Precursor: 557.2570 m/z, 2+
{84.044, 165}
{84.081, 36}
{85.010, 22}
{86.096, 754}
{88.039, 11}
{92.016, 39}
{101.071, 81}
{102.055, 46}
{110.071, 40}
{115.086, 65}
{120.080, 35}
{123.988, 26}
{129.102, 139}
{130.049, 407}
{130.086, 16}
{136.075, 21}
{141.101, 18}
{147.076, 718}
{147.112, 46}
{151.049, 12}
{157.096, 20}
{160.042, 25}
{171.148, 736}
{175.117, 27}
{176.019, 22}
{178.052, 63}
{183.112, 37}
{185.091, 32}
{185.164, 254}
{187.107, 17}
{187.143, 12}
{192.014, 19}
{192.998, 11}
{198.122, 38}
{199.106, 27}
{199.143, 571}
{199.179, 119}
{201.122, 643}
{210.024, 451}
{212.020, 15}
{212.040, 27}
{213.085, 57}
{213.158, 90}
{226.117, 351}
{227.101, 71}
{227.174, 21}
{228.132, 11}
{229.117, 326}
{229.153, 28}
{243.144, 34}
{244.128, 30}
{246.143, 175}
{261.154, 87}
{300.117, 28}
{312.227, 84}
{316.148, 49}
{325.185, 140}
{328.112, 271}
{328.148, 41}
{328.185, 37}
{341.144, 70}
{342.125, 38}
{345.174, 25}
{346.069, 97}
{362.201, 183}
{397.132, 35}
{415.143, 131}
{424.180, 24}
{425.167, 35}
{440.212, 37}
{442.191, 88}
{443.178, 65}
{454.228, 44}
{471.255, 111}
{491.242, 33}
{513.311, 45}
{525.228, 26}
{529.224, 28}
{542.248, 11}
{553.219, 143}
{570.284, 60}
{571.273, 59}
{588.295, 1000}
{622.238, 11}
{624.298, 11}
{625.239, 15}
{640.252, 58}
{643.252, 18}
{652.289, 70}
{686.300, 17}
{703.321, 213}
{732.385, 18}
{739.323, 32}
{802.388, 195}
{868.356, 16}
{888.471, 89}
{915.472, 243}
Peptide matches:
  DLSPDDPQVQ (confidence 98%)
Mods: none; Precursor error: +0.8 ppm; Explained intensity: 40%; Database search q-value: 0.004; Source protein: Cystatin-M (CST6, Q15828)
Annotation: 147.076: y1, 246.143: y2, 471.255: y4, 229.117: b2, 316.148: b3, 643.252: b6, 868.356: b8, 130.049: y1-NH3, 228.132: y2-H2O, 454.228: y4-NH3, 625.239: b6-H2O, 88.039: a1, 201.122: a2, 300.117: SPD internal, 325.185: PQV internal, 328.112: PDD internal, 341.144: DPQ internal, 415.143: SPDD internal, 425.167: PDDP internal, 440.212: DPQV internal, 553.219: PDDPQ internal, 652.289: PDDPQV internal, 84.044: Imm-Q-NH3, 86.096: Imm-L/I, 101.071: Imm-Q

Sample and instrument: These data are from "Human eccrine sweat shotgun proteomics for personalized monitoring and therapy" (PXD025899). The sample was obtained from Homo sapiens. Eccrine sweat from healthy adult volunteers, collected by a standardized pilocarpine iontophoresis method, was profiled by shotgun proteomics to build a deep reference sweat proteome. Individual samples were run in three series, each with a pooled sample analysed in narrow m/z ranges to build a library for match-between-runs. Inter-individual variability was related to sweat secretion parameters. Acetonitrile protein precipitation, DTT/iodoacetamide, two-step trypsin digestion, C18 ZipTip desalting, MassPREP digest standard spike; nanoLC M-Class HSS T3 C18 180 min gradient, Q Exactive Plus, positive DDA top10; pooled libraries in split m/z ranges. Recorded for this sample: material: eccrine sweat; clinical group: healthy. The proteins underwent trypsin digestion. Mass spectrometer: Q Exactive Plus. These are deconvoluted peaks, so an ion of higher charge, the precursor included, can appear at its 1+ m/z.